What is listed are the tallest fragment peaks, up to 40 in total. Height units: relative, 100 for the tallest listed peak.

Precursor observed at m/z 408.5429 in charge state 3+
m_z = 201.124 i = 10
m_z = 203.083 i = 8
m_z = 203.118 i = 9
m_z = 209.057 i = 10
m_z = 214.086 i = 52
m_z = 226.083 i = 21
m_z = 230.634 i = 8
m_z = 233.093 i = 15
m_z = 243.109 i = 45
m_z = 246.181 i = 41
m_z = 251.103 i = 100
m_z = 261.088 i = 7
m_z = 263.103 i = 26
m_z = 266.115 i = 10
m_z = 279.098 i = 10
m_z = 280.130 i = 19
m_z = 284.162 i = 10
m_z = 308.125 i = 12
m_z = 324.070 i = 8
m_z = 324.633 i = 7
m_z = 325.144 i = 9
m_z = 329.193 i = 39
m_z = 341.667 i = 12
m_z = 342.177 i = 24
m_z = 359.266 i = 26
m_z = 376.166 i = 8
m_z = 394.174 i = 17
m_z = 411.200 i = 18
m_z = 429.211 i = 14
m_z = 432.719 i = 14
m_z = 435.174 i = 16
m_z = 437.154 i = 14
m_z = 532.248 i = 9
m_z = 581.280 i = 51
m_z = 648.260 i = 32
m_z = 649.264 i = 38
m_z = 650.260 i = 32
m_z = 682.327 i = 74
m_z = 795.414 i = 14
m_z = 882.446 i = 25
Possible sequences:
  NQVSLTC(+119.00)LVK (0.90)
Calculated monoisotopic mass: 1222.6050 Da
Precursor error: +1.5 ppm
Explained intensity: 47%
Backbone bonds with an ion: 7 of 9
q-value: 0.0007
Observed mass: 1222.607 Da
Order taken from the database: N1-Q2, V9-K10
Assignments:
201.124 → int. SL
226.083 → b2-NH3
243.109 → b2
246.181 → y2
324.070 → int. TC(+119.00)
341.667 → y5++
342.177 → b3
359.266 → y3
411.200 → b4-H2O
429.211 → b4
432.719 → y7-H2O++
435.174 → int. C(+119.00)LV
437.154 → int. LTC(+119.00)
581.280 → y4
682.327 → y5
795.414 → y6
882.446 → y7

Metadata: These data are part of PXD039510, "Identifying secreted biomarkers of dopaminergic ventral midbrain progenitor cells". The specimen is from Homo sapiens. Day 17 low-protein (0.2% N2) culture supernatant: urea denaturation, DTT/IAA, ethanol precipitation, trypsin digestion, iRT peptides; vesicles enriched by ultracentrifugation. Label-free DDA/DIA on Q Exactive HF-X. The sample: method: label-free LC-MS/MS, Q Exactive HF-X. Protease for the digest: trypsin. Fragmentation used: HCD.